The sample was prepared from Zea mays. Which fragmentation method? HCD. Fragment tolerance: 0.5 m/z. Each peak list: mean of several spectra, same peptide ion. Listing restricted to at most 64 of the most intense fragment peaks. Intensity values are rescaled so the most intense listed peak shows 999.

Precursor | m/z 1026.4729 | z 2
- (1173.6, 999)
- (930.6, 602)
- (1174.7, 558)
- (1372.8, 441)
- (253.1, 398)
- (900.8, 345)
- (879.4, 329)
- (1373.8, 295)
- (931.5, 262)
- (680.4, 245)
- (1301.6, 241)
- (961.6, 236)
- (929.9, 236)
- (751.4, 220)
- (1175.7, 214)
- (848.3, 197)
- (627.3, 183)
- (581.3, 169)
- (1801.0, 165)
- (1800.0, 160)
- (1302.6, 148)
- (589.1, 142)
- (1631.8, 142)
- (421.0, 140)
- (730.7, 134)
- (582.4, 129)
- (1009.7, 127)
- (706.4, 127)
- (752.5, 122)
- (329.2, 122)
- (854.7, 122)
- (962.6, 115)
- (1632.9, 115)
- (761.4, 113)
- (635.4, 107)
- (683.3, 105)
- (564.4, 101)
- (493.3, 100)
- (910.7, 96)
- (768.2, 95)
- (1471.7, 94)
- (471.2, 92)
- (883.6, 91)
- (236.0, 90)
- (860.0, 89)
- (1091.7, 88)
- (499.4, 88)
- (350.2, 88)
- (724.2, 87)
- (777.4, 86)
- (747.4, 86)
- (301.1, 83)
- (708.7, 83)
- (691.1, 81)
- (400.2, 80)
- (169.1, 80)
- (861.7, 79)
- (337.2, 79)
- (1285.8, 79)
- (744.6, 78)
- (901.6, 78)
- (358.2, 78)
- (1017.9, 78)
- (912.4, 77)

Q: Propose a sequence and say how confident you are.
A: DHPAC(cam)VAQPDLAAAAAASC(cam)R [high]

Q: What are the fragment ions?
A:
253.1 → b2
350.2 → b3
493.3 → y4
564.4 → y5
581.3 → b5
635.4 → y6
680.4 → b6
706.4 → y7
751.4 → b7
752.5 → b7 isotope
777.4 → y8
879.4 → b8
900.8 → y18++
930.6 → b19-H2O++
961.6 → y10
962.6 → y10 isotope
1173.6 → y12
1174.7 → y12 isotope
1301.6 → y13
1302.6 → y13 isotope
1372.8 → y14
1373.8 → y14 isotope
1471.7 → y15 or b15-NH3
1631.8 → y16
1632.9 → y16 isotope
1800.0 → y18
1801.0 → y18 isotope

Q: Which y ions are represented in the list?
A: y4, y5, y6, y7, y8, y10, y12, y13, y14, y16 and y18.

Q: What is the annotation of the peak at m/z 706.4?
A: The signal at m/z 706.4 is annotated y7: the last 7 residues (AAAASCR), charge 1+.

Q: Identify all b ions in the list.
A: b2, b3, b5, b6, b7 and b8.